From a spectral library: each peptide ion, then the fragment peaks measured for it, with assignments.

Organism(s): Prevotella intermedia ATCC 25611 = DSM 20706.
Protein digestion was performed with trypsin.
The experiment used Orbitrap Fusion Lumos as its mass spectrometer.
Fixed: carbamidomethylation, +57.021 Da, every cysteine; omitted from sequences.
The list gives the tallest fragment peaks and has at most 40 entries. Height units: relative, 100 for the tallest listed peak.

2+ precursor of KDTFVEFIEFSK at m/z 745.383
120.081 48 imm(F)
129.102 100 y1-H2O
130.086 16 y1-NH3
136.076 12
147.113 39 y1
216.134 14 a2
226.119 27 b2-H2O
227.103 13 b2-NH3
234.145 60 y2
244.129 44 b2
249.124 14 int. TF
263.114 27
291.109 14
345.177 12 b3
346.140 15 int. DTF-H2O
364.150 12 int. DTF
376.187 14 int. FVE
381.214 55 y3
390.203 13 int. EFI
492.246 24 b4
510.256 44 y4
563.319 12 a5
591.314 16 b5
623.340 22 y5
720.357 17 b6
736.877 19
737.378 20
770.408 35 y6
867.425 23 b7
899.450 43 y7
909.436 22
980.507 15 b8
998.519 34 y8
1109.550 18 b9
1145.585 19 y9
1146.589 23 y9+i
1246.632 22 y10
1247.638 27 y10+i
1361.659 25 y11
1362.663 31 y11+i
Reliability: 0.99

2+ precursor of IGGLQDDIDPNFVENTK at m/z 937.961
129.102 7 y1-H2O
143.117 6 a2
147.113 7 y1
171.113 13 b2
178.244 17
200.139 6 a3
212.103 9 int. PN
228.134 45 b3
242.150 7 int. LQ
244.093 8 int. QD
248.160 7 y2
272.172 11
313.223 31 a4
341.219 6 b4
356.193 10 int. GGLQ
359.120 8 int. QDD
359.172 10 int. PNF
362.204 18 y3
458.239 5 int. PNFV
469.276 6 b5
473.236 10 y4-H2O
491.247 29 y4
552.277 8
569.220 7
584.303 9 b6
587.284 7 int. PNFVE
590.315 20 y5
699.330 9 b7
737.382 10 y6
927.441 7 b9
930.464 7 y8-H2O
931.453 11 y8-NH3
948.478 100 y8
1055.513 6
1063.506 29 y9
1176.594 8 y10
1291.612 6 y11
1406.643 20 y12
1517.677 8 y13-NH3
1534.702 6 y13
Reliability: 0.99

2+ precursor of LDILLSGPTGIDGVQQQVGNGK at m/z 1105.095
178.248 15
199.181 15 int. IL-CO
201.123 14 a2
227.175 22 int. IL
229.118 19 b2
301.187 15
314.207 21 a3
342.203 100 b3
375.199 43 y4
427.291 22 a4
451.175 12
455.287 51 b4
468.246 14
474.268 23 y5
484.242 11 int. PTGID
580.219 22
602.326 14 y6
693.305 11
713.359 12 y7-NH3
730.385 19 y7
807.346 22
841.418 11 y8-NH3
858.445 22 y8
920.430 11
921.437 25
1014.532 43 y10
1123.572 11
1129.561 34 y11
1222.629 20
1287.627 18
1299.663 22 y13
1314.581 16
1480.734 14 y15-NH3
1497.763 27 y15
1518.681 23
1537.760 11 y16-NH3
1554.789 42 y16
1624.804 13 y17-NH3
1641.821 34 y17
1754.905 17 y18
Reliability: 0.99

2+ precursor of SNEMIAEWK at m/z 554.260
84.081 20 imm(K-NH3)
86.097 40 imm(L/I)
115.051 13
129.103 52 y1-H2O
130.087 10 y1-NH3
136.077 9
147.114 32 y1
157.062 24
159.093 17 imm(W)
171.114 23
174.089 12 a2
185.057 28 b2-NH3
187.145 41
202.084 68 b2
215.141 18
224.141 11
226.157 11
242.152 11
243.136 9
244.168 100
314.101 34 b3-NH3
314.174 12 int. IAE
316.169 12 y2-NH3
331.128 49 b3
333.195 79 y2
369.144 53
444.228 15 y3-H2O
445.144 14 b4-NH3
462.169 8 b4
462.239 15 y3
533.277 80 y4
646.362 75 y5
750.368 9
751.372 22
777.404 47 y6
862.450 13
864.461 24
865.477 22
891.450 18
906.447 46 y7
Reliability: 0.99